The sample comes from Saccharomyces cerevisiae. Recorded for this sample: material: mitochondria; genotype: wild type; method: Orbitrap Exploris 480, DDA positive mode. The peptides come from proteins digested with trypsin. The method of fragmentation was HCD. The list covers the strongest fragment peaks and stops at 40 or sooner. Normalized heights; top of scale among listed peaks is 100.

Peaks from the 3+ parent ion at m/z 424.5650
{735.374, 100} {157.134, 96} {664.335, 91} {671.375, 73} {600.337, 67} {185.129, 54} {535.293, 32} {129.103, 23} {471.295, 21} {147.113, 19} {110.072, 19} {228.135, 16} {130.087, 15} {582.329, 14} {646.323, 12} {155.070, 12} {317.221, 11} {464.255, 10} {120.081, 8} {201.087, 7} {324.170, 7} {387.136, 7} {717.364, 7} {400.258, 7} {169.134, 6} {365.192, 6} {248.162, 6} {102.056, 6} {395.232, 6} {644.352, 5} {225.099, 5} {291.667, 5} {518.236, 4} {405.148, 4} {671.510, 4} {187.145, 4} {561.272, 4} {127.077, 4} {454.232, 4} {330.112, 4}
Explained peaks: y1 +K = 147.113 | y2 +T = 248.162 | y3 +F = 395.232 | y9(2+) = 535.293 | y1-H2O = 129.103 | y1-NH3 = 130.087 | H immonium = 110.072 | F immonium = 120.081
Likeliest peptide: TTHSHVTIFTK - high
PTMs: none
Formula: C57H90N16O17
Monoisotopic mass: 1270.6670 Da
Error: +4.9 ppm
Intensity explained: 16%
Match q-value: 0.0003
Taxon: Saccharomyces cerevisiae